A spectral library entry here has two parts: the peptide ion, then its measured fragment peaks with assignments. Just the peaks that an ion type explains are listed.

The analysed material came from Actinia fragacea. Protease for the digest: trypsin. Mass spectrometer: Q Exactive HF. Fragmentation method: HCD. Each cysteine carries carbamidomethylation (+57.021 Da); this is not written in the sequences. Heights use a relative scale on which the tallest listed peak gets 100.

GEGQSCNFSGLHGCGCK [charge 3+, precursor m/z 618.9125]
101.071 27 imm(Q)
102.055 28 imm(E)
110.071 41 imm(H)
120.080 31 imm(F)
129.102 93 y1-H2O
130.086 27 y1-NH3
133.043 28 imm(C(cam))
147.112 51 y1
159.076 100 a2
169.060 25 b2-H2O
186.087 48 internal GQ
187.071 100 b2
244.092 22 b3
248.069 36 internal SC
275.080 22 internal CN
307.142 17 y2
359.639 27 y6²⁺
364.163 17 y3
444.691 16 y8²⁺
488.208 28 y9²⁺
561.740 29 y10²⁺
581.214 86 y5
698.778 32 y12²⁺
718.272 70 y6
733.286 16 y13-H2O²⁺
742.292 58 y13²⁺
888.375 43 y8
975.408 74 y9
1122.476 29 y10
1236.522 19 y11
Est. probability: 0.99

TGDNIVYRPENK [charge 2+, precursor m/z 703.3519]
102.055 14 imm(E)
129.102 58 y1-H2O
130.086 12 y1-NH3
147.112 37 y1
159.075 18 b2
261.154 22 y2
274.102 11 b3
343.159 13 internal DNI
388.143 47 b4
473.233 27 a5
484.199 11 b5-NH3
487.249 19 y4
501.228 33 b5
566.805 17 y9²⁺
643.348 12 y5
789.392 14 y6-NH3
806.409 64 y6
888.452 14 y7-NH3
905.480 100 y7
1018.559 23 y8
1145.544 12 b10
Est. probability: 0.99

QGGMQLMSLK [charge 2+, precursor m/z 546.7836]
101.072 56 a1
104.053 39 imm(M)
129.103 72 y1-H2O
130.087 57 y1-NH3
147.113 100 y1
158.093 10 a2
168.077 13 b2-H2O
169.061 19 b2-NH3
173.129 52 internal SL-CO
186.088 11 b2
201.124 36 internal SL
260.197 38 y2
347.229 80 y3
351.204 10 y6-H2O²⁺
357.123 31 b4-NH3
374.149 20 b4
478.270 54 y4
484.197 23 b5-H2O
485.180 31 b5-NH3
537.775 90 precursor-H2O²⁺
591.353 68 y5
597.281 28 b6-H2O
598.266 23 b6-NH3
702.385 56 y6-NH3
719.411 39 y6
728.322 21 b7-H2O
815.352 23 b8-H2O
850.451 10 y7
907.474 19 y8
964.494 28 y9
Est. probability: 0.99